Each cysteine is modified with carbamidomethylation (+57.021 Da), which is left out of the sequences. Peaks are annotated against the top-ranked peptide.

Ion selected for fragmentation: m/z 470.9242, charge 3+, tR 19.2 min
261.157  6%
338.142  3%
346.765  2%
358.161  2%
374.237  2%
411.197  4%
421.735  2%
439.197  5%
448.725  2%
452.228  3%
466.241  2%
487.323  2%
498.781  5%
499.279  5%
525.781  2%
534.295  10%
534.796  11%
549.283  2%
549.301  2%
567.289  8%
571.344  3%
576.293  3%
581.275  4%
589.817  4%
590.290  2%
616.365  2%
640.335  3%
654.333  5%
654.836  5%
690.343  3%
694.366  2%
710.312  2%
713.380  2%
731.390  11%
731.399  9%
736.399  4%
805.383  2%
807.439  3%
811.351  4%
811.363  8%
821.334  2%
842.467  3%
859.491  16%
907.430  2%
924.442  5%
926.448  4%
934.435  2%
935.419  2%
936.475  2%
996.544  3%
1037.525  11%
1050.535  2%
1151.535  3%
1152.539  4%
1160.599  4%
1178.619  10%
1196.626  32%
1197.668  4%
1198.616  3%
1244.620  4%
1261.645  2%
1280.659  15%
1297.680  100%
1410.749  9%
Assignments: y2 at 261.157; y3 at 374.237; y4 at 487.323; y5 at 616.365; y6 at 731.390; y7 at 859.491; y8 at 996.544; y8²⁺ at 498.781; y9²⁺ at 534.295; y10 at 1196.626; y11 at 1297.680; b8 at 924.442; b9 at 1037.525; y6-H2O at 713.380; y7-NH3 at 842.467; y7-NH3²⁺ at 421.735; y9-NH3²⁺ at 525.781; y10-H2O at 1178.619; y10-H2O²⁺ at 589.817; y11-NH3 at 1280.659; y11-H2O²⁺ at 640.335; b10-NH3²⁺ at 567.289; precursor at 1410.749; internal DEL at 358.161; internal TEAH at 439.197; internal AHKD at 452.228; internal EAHK at 466.241; y8²⁺ iso1 at 499.279; y9²⁺ iso1 at 534.796
Peptide: LTEAHKDELINK 99%
Calculated monoisotopic mass: 1409.7514 Da
Matched intensity: 72%
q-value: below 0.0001
Precursor neutral mass: 1409.751 Da
Stretches of unproven order: N11-K12

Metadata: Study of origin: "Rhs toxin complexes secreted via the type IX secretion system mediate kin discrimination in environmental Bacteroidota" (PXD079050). Species: Chryseobacterium nematophagum. The sample: material: culture supernatant (secreted proteins); time: overnight culture; extract: TCA precipitation. Proteolysis: trypsin. MS instrument: timsTOF HT.